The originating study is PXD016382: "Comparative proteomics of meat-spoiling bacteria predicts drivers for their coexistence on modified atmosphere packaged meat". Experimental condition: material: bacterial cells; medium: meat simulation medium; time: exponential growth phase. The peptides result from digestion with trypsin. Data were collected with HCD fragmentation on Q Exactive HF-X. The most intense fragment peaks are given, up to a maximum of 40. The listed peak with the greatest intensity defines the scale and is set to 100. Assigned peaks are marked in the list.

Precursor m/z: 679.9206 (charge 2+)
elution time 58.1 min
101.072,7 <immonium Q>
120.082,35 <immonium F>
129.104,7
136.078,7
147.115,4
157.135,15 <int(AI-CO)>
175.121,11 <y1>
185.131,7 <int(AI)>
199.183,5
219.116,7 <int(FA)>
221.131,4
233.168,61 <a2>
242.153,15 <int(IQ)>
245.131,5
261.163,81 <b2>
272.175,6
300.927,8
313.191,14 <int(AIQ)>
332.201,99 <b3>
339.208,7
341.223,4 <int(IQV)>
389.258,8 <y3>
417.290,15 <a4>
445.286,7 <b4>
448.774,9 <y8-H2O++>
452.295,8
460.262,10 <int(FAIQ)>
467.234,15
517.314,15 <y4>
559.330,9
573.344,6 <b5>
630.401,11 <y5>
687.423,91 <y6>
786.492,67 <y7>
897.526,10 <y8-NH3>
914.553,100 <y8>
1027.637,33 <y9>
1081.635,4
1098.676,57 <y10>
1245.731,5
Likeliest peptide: IFAIQVGIQTLR (firm, 99%)
Modifications: none | Calculated mass: 1357.8082 Da | Precursor mass error: +13.6 ppm | Matched intensity: 90% | Cleavages seen: 9 of 11 | Residues the ladder does not order: I1-F2, T10-L11